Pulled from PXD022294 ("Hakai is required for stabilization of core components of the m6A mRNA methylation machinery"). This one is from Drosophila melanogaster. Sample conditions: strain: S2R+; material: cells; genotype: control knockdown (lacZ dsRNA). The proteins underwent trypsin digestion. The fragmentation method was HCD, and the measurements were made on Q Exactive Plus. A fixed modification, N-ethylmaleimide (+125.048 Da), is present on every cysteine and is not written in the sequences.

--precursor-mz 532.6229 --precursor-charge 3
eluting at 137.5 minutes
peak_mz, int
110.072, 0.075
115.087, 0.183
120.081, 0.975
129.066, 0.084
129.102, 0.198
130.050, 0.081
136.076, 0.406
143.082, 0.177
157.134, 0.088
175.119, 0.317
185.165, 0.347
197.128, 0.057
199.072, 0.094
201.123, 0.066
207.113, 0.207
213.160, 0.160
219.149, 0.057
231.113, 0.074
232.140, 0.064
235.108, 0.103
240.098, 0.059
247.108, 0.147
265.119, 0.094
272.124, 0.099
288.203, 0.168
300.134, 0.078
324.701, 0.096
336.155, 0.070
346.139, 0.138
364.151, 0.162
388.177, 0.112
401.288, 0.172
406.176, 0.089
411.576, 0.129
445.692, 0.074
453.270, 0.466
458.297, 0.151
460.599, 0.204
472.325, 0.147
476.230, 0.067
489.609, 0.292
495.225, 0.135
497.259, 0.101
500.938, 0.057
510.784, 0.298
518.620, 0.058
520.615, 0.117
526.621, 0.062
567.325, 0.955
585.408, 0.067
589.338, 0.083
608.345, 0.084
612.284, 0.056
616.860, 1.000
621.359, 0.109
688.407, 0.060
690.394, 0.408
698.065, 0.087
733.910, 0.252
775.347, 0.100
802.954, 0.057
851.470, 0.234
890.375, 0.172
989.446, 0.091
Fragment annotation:
175.119,y1
324.701,y5^2
453.270,y7^2
510.784,y8^2
567.325,y9^2
616.860,y10^2
411.576,y10^3
690.394,y11^2
460.599,y11^3
733.910,y12^2
489.609,y12^3
130.050,b1
364.151,b3
608.345,y10-NH3^2
199.072,b2-H2O
346.139,b3-H2O
336.155,a3
526.621,parent-H2O^3
207.113,int. SF-CO
235.108,int. SF
120.081,immonium F
Possible peptides: {"[+42.0106]-SSFVLDKEAFVRR": "99%"}
Mods: acetylation on the N-terminus; Calculated mass: 1594.8467 Da; Error: +0.1 ppm; Cleavages seen: 8 of 12; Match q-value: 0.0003; Protein: FACT complex subunit spt16 (dre4, Q8IRG6); Location: 2-14; Protein's organism: Drosophila melanogaster; Order not fixed by the main ion series: K7-E8, A9-R12
Likely interfering peptide: VLYVMPLTK, 2+, precursor 532.31. Ions: b2 213.160, y4 458.297, y5 589.338, y6 688.407, y7 851.470